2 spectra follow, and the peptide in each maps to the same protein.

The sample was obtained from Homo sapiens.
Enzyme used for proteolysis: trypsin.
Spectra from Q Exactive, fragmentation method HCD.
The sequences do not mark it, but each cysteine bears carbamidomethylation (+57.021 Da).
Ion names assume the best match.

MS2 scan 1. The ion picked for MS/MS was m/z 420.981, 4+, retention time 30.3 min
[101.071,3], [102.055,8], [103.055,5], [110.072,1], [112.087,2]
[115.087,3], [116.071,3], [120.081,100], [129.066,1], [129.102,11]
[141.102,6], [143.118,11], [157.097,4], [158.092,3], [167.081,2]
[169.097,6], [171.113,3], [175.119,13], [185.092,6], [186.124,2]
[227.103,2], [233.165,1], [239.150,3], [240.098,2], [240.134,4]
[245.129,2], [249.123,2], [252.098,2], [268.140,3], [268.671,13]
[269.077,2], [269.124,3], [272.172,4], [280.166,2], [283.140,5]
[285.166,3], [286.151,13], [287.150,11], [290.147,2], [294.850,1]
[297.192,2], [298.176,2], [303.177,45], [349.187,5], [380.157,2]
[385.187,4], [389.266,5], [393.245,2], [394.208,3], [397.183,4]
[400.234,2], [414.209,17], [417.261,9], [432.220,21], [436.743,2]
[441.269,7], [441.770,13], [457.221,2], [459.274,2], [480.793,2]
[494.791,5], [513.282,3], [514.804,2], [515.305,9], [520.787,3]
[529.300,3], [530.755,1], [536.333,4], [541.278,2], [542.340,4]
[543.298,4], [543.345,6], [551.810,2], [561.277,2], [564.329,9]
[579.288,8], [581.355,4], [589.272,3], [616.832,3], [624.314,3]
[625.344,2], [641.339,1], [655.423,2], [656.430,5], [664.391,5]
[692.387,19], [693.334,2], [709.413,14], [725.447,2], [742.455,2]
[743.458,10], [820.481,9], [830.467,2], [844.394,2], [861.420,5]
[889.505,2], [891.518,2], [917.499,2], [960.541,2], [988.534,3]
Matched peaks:
m/z 175.119: y1 +R
m/z 303.177: y2 +Q
m/z 432.220: y3 +E
m/z 579.288: y4 +F
m/z 290.147: y4^2
m/z 693.334: y5 +N
m/z 861.420: y7 +PA
m/z 417.261: b3 +FRL
m/z 564.329: b4 +F
m/z 692.387: b5 +Q
m/z 820.481: b6 +K
m/z 459.274: b7^2 +P
m/z 494.791: b8^2 +A
m/z 551.810: b9^2 +N
m/z 625.344: b10^2 +F
m/z 158.092: y1-NH3
m/z 285.166: y2-H2O
m/z 286.151: y2-NH3
m/z 414.209: y3-H2O
m/z 561.277: y4-H2O
m/z 844.394: y7-NH3
m/z 624.314: y10-NH3^2
m/z 287.150: b2-NH3
m/z 400.234: b3-NH3
m/z 543.298: b9-NH3^2
m/z 616.832: b10-NH3^2
m/z 389.266: a3
m/z 536.333: a4
m/z 664.391: a5
m/z 141.102: int. PA-CO
m/z 169.097: int. PA
m/z 283.140: int. PAN
m/z 297.192: int. KPA
m/z 101.071: immonium Q
m/z 102.055: immonium E
m/z 112.087: immonium R-NH3
m/z 120.081: immonium F
Plausible peptides:
1. FRLFQKPANFEQR (99%)

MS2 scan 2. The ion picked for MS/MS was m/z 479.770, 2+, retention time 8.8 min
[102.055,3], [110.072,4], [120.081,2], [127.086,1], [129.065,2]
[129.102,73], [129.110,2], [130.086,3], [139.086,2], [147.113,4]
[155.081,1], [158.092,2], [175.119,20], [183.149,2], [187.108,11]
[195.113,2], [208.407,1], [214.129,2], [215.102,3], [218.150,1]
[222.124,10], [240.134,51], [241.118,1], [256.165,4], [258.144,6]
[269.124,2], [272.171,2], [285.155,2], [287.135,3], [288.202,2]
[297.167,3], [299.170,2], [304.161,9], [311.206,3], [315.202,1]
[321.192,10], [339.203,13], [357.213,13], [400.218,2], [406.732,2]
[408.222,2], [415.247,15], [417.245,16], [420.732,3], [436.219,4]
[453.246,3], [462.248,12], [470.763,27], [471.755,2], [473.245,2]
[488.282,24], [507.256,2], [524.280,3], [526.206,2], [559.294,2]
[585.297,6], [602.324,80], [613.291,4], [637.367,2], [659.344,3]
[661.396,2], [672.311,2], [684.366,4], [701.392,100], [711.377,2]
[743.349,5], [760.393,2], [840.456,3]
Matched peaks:
m/z 175.119: y1 +R
m/z 304.161: y2 +E
m/z 417.245: y3 +I
m/z 488.282: y4 +A
m/z 602.324: y5 +N
m/z 701.392: y6 +V
m/z 415.247: y7^2 +K
m/z 258.144: b2 +EK
m/z 357.213: b3 +V
m/z 158.092: y1-NH3
m/z 287.135: y2-NH3
m/z 400.218: y3-NH3
m/z 585.297: y5-NH3
m/z 684.366: y6-NH3
m/z 406.732: y7-NH3^2
m/z 240.134: b2-H2O
m/z 241.118: b2-NH3
m/z 339.203: b3-H2O
m/z 453.246: b4-H2O
m/z 524.280: b5-H2O
m/z 637.367: b6-H2O
m/z 102.055: a1
m/z 470.763: prec-H2O^2
m/z 285.155: int. VNA
m/z 299.170: int. NAI
Plausible peptides:
1. EKVNAIER (99%)

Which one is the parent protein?
Dystrophin (DMD, P11532).